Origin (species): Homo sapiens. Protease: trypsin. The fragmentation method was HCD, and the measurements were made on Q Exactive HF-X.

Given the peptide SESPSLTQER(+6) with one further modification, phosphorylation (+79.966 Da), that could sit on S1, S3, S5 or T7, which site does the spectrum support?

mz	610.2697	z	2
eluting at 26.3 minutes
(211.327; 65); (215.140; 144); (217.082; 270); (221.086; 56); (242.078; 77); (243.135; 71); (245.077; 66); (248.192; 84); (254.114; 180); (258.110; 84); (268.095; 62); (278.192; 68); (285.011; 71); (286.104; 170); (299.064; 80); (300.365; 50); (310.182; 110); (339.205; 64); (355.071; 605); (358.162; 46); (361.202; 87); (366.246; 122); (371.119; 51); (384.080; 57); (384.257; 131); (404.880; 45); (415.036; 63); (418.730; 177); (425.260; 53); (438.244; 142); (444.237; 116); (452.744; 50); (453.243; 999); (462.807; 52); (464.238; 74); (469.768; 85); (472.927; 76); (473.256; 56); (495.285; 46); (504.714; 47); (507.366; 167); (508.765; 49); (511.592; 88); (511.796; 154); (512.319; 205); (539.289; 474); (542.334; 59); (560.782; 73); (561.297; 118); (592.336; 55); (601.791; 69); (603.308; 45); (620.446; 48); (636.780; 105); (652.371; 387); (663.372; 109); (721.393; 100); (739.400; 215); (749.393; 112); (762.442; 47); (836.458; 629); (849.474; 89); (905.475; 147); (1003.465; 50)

With the modification at S3, the peptide reads SES(ph)PSLTQER(+6). b2 at 217.082 and y8 at 1003.465 can be explained by S3 but not by S1. y7²⁺ at 418.730, y6 at 739.400 and y7 at 836.458: consistent with S3, not with S5. For y4 at 539.289, y5 at 652.371 and y7 at 836.458, S3 gives a match and placement on T7 gives none.

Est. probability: 99%
Identified fragments:
mz,ion
310.182,y2
438.244,y3
539.289,y4
652.371,y5
739.400,y6
836.458,y7
418.730,y7²⁺
1003.465,y8
217.082,b2
384.080,b3
721.393,y6-H2O
361.202,y6-H2O²⁺
905.475,y8-H3PO4
453.243,y8-H3PO4²⁺
286.104,b3-H3PO4
215.140,internal-LT
258.110,internal-QE